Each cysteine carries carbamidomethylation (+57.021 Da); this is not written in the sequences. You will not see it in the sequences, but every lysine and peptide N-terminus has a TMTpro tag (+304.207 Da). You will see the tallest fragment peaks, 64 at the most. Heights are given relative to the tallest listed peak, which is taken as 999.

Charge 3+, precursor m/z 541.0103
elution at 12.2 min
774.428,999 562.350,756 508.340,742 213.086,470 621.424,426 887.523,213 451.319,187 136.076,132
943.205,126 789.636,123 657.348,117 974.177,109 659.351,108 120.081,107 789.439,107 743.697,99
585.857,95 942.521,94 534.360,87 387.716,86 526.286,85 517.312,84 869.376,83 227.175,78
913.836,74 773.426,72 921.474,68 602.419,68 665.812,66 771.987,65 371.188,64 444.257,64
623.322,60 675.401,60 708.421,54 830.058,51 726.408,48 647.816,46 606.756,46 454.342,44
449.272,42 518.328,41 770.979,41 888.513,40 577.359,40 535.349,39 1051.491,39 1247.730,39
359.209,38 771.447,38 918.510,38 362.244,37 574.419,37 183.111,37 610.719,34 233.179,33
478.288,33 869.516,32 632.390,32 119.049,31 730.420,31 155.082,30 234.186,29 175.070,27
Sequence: SGLPDLILGK
Conf.: confident
Calculated monoisotopic mass: 1620.0107 Da; Mass error: -1.0 ppm; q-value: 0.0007; Source protein: Epidermal growth factor receptor substrate 15 (EPS15, P42566); Protein's organism: Homo sapiens; Precursor neutral mass: 1620.009 Da; Order not shown by the fragments: S1-L3, P4-D5
Fragment ions: 451.319 (y1+), 508.340 (y2+), 621.424 (y3+), 562.350 (b3+), 774.428 (b5+), 534.360 (a3+), 213.086 (PD internal), 227.175 (LI internal)

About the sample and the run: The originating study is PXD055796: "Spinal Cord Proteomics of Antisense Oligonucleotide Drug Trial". Taxon: Homo sapiens. Recorded for this sample: run type: fraction series; material: spinal cord tissue; extract: high-pH reversed-phase peptide fraction; fraction: 23. Enzyme: trypsin. Data were collected with HCD fragmentation on Orbitrap Astral.